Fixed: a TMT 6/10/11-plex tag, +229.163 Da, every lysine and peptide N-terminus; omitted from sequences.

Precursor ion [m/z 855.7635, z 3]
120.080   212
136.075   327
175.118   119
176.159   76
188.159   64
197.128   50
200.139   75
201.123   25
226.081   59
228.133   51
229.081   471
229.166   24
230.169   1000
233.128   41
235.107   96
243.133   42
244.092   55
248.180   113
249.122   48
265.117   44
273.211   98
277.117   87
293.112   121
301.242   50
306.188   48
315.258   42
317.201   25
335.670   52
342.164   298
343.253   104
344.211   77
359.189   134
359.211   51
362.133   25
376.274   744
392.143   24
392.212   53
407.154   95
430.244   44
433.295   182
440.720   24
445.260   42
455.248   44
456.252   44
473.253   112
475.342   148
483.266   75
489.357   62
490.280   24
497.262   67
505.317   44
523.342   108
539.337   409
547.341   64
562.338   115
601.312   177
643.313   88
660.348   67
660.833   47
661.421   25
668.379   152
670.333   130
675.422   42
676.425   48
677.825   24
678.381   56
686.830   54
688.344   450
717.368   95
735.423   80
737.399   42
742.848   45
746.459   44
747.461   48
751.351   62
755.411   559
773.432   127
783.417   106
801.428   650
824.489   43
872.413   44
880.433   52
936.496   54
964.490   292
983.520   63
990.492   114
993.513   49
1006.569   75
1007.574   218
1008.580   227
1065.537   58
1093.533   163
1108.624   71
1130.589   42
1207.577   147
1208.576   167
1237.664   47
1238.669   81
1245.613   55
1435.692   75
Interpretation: NEQSIYENIDFEVSEYK, almost certain
Chemical formula: C109[13C]8H175N23[15N]2O39; Bonds covered: 15 of 16; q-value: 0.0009; Source protein: Carnosine dipeptidase 2, isoform A (Cndp2, Q8MT58); Residues: 276-292; Species: Drosophila melanogaster; Precursor neutral mass: 2564.269 Da; Stretches of unproven order: E12-V13
Peaks accounted for: 376.274: y(1) +K, 539.337: y(2) +Y, 668.379: y(3) +E, 755.411: y(4) +S, 983.520: y(6) +EV, 1130.589: y(7) +F, 1245.613: y(8) +D, 344.211: b(1) +N, 473.253: b(2) +E, 601.312: b(3) +Q, 688.344: b(4) +S, 801.428: b(5) +I, 964.490: b(6) +Y, 1093.533: b(7) +E, 1207.577: b(8) +N, 1435.692: b(10) +ID, 737.399: y(4)-H2O, 455.248: b(2)-H2O, 670.333: b(4)-H2O, 783.417: b(5)-H2O, 445.260: a(2), 660.348: a(4), 773.432: a(5), 936.496: a(6), 1065.537: a(7), 200.139: int(NI-CO), 201.123: int(SI), 226.081: int(EN-H2O), 228.133: int(NI), 244.092: int(EN), 249.122: int(FE-CO), 265.117: int(YE-CO), 277.117: int(FE), 293.112: int(YE), 392.143: int(DFE), 407.154: int(YEN), 120.080: immonium F, 136.075: immonium Y, 230.169: whole tag, 1208.576: b(8) isotope

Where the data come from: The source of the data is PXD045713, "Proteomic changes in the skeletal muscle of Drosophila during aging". Origin (species): Drosophila melanogaster. The enzyme used for digestion was trypsin. Spectra from Orbitrap Fusion, fragmentation method HCD.